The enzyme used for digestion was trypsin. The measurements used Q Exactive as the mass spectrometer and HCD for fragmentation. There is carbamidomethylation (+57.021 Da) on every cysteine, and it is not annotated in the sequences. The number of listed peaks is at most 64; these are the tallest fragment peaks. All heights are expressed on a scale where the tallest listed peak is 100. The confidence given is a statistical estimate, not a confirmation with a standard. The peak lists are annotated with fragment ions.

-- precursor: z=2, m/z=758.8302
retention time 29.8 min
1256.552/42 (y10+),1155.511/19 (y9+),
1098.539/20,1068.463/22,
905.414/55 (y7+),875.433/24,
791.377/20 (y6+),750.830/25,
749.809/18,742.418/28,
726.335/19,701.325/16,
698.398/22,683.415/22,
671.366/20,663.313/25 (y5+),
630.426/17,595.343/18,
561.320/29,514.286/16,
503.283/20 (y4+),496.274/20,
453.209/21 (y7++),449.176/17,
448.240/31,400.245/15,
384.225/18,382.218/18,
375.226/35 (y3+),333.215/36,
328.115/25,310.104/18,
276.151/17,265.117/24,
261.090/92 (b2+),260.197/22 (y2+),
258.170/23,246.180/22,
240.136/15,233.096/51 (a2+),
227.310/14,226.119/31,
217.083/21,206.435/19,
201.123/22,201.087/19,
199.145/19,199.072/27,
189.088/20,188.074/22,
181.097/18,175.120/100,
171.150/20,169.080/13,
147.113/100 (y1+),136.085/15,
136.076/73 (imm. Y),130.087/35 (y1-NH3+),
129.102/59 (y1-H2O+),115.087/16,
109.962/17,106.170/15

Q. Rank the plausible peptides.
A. METSYNQCQDLK
Confidence: firm

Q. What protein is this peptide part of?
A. CAP-Gly domain-containing linker protein 1 (Clip1, Q922J3), residues 968 to 979.